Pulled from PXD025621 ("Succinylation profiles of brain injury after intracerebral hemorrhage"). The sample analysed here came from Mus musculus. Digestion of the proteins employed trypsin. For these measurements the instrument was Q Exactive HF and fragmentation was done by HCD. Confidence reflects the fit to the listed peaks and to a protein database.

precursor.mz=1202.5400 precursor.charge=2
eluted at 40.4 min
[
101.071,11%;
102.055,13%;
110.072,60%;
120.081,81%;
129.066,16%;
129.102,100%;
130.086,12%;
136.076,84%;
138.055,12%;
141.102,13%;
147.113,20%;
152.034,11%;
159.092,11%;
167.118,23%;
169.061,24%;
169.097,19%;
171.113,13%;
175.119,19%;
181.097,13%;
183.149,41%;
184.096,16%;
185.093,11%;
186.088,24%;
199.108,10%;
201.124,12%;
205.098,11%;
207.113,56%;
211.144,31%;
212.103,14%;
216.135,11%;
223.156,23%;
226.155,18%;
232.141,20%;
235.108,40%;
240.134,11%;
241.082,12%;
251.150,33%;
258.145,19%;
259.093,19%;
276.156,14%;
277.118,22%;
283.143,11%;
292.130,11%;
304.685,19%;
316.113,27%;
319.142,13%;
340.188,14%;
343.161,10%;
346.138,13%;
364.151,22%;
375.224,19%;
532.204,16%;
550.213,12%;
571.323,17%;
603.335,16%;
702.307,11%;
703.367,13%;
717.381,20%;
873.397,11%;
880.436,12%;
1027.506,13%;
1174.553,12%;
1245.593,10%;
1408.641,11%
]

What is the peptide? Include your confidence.
1. SFEEGLGFEYAM[Oxidation]FYNK[Succinyl]VEK - 0.99

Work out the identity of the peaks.
102.06  imm(E)
120.08  imm(F)
129.10  y1-H2O
130.09  y1-NH3
136.08  imm(Y)
147.11  y1
207.11  a2
235.11  b2
258.15  y2-H2O
276.16  y2
316.11  internal EEG
346.14  b3-H2O
364.15  b3
375.22  y3
532.20  b5-H2O
550.21  b5
603.34  y4
702.31  b7-H2O
717.38  y5
880.44  y6
1027.51  y7
1174.55  y8
1245.59  y9
1408.64  y10

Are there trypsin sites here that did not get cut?
None.

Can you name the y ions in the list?
y1, y2, y3, y4, y5, y6, y7, y8, y9 and y10.